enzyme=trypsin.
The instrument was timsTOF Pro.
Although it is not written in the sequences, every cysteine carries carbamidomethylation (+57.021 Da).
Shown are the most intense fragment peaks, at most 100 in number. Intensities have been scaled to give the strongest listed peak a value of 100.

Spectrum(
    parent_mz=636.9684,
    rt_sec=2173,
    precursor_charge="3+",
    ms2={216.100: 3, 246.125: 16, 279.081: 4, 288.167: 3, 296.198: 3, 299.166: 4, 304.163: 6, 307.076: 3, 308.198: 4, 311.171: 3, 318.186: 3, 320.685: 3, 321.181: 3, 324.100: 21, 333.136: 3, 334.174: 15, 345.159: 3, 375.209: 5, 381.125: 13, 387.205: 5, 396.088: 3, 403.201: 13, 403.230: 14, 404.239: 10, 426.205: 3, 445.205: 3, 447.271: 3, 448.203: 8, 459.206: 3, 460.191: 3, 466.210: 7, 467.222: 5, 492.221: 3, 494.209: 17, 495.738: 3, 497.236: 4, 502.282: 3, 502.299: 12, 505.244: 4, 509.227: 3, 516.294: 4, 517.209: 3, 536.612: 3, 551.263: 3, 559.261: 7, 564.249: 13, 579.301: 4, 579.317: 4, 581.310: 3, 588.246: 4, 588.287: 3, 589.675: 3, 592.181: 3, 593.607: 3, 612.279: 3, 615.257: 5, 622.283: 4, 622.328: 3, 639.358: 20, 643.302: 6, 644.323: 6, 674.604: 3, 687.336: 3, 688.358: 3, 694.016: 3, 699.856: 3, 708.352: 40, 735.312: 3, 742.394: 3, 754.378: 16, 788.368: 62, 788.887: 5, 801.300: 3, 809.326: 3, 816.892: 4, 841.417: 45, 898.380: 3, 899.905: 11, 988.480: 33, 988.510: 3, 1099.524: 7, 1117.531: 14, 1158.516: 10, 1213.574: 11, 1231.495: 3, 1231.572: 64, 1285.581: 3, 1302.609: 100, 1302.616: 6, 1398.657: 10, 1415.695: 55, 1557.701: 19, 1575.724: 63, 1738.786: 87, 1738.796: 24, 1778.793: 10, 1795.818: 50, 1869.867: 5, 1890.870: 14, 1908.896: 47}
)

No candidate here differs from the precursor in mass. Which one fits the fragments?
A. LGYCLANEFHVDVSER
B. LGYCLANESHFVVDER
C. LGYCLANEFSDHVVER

C, LGYCLANEFSDHVVER. Number of matched b and y ions: 15 for A, 14 for B and 19 for C.

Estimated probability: 99%
Marked peaks: 304.163 y2+, 311.171 y5-H2O++, 324.100 int. YC, 334.174 b3+, 345.159 int. CLA, 381.125 int. GYC, 403.230 y3+, 459.206 int. CLAN, 466.210 a4+, 494.209 b4+, 502.299 y4+, 559.261 y9++, 622.328 y5-NH3+, 639.358 y5+, 643.302 y11-NH3++, 708.352 y12++, 754.378 y6+, 788.368 y13++, 841.417 y7+, 988.480 y8+, 1099.524 y9-H2O+, 1117.531 y9+, 1213.574 y10-H2O+, 1231.572 y10+, 1285.581 y11-NH3+, 1302.609 y11+, 1398.657 y12-NH3+, 1415.695 y12+, 1557.701 y13-H2O+, 1575.724 y13+, 1738.786 y14+, 1778.793 y15-NH3+, 1795.818 y15+, 1908.896 precursor+